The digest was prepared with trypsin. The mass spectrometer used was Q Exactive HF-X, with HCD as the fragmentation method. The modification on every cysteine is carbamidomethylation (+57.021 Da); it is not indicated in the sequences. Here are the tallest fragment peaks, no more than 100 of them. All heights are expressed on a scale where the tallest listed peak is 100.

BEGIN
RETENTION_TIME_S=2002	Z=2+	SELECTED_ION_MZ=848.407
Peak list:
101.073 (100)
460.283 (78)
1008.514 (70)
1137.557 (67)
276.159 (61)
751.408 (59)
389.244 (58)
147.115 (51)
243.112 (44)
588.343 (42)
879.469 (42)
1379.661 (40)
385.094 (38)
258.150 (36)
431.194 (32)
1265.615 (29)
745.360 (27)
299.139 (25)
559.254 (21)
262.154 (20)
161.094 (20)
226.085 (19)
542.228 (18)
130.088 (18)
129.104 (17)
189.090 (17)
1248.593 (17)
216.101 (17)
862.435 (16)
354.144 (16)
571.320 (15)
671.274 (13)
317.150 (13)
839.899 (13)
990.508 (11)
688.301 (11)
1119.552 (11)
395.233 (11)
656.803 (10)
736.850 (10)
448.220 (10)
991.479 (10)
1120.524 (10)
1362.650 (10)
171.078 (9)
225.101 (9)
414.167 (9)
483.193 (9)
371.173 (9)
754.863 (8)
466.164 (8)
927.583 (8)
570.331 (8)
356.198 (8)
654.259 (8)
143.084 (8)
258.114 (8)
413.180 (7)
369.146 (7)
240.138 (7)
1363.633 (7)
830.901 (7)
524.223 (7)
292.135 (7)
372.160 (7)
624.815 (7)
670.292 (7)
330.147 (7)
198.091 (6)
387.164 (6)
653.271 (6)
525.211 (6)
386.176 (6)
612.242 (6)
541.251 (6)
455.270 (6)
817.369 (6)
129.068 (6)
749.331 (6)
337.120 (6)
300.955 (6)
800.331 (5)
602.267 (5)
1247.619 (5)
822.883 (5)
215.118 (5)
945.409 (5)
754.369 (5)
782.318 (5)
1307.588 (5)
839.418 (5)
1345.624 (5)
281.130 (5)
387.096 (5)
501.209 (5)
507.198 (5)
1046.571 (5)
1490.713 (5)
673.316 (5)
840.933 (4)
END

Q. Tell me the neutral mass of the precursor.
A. Applying (m/z − 1.00728) × 2 yields 1694.799 Da.

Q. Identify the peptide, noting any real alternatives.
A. TSQNQEEQYQALEK [0.99]

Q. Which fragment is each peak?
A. 101.073 immonium Q, 129.104 y(1)-H2O, 130.088 y(1)-NH3, 147.115 y(1), 161.094 a(2), 171.078 b(2)-H2O, 189.090 b(2), 198.091 int. SQ-H2O, 215.118 int. QN-CO, 216.101 int. SQ, 243.112 int. QN, 258.114 int. QE, 258.150 y(2)-H2O, 276.159 y(2), 292.135 int. QY, 299.139 b(3)-H2O, 317.150 b(3), 330.147 int. SQN, 371.173 int. QNQ, 389.244 y(3), 413.180 b(4)-H2O, 414.167 b(4)-NH3, 431.194 b(4), 460.283 y(4), 542.228 b(5)-NH3, 559.254 b(5), 570.331 y(5)-H2O, 571.320 y(5)-NH3, 588.343 y(5), 670.292 b(6)-H2O, 671.274 b(6)-NH3, 688.301 b(6), 745.360 y(12)-H2O^2, 751.408 y(6), 754.369 y(12)^2, 839.899 p-NH3^2, 862.435 y(7)-NH3, 879.469 y(7), 945.409 b(8), 990.508 y(8)-H2O, 991.479 y(8)-NH3, 1008.514 y(8), 1119.552 y(9)-H2O, 1120.524 y(9)-NH3, 1137.557 y(9), 1248.593 y(10)-NH3, 1265.615 y(10), 1379.661 y(11)